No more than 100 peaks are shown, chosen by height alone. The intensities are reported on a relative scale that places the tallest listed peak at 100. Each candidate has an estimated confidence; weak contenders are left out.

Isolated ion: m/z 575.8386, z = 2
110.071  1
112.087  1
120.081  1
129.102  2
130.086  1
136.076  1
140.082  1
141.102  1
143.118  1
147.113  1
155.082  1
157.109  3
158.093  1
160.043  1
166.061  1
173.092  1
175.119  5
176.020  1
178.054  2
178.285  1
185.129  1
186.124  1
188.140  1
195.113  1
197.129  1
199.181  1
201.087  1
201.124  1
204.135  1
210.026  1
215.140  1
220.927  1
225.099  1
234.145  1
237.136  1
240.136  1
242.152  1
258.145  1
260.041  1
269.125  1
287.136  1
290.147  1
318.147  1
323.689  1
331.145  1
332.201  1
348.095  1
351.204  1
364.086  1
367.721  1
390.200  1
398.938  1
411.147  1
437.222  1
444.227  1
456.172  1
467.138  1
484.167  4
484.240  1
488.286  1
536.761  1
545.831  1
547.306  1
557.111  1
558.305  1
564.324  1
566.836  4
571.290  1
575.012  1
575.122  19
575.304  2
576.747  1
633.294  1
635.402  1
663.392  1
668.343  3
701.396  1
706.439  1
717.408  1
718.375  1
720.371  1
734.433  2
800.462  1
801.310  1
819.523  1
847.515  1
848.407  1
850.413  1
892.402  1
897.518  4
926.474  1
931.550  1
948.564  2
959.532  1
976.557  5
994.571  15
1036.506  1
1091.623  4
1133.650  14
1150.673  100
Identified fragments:
| m/z | ion |
|---|---|
| 175.119 | y1 +R |
| 488.286 | y4 +AIE |
| 701.396 | y6 +NV |
| 351.204 | y6^2 |
| 800.462 | y7 +V |
| 897.518 | y8 +P |
| 994.571 | y9 +P |
| 564.324 | b5 |
| 663.392 | b6 +V |
| 332.201 | b6^2 |
| 734.433 | b7 +A |
| 367.721 | b7^2 |
| 847.515 | b8 +I |
| 976.557 | b9 +E |
| 157.109 | y1-18 |
| 158.093 | y1-17 |
| 287.136 | y2-17 |
| 237.136 | b2-17 |
| 547.306 | b5-17 |
| 323.689 | b6-17^2 |
| 717.408 | b7-17 |
| 959.532 | b9-17 |
| 635.402 | a6 |
| 706.439 | a7 |
| 819.523 | a8 |
| 948.564 | a9 |
| 566.836 | p-18^2 |
| 1150.673 | p |
| 112.087 | Imm-R-17 |
Best candidate: RPPVNVAIER (confident)
Elemental formula: C50H87N17O14
Intensity explained: 67%
Bond coverage: 9 of 9
Organism: Mus musculus

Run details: The origin of the sample is Mus musculus. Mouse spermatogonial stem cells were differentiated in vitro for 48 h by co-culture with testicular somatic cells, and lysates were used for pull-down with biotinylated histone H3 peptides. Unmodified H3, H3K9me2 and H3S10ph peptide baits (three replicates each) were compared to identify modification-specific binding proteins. Proteins were subjected to digestion with trypsin. Data acquired on Orbitrap Fusion Lumos. Fragment m/z values are singly charged equivalents where a charge could be assigned, and as recorded otherwise.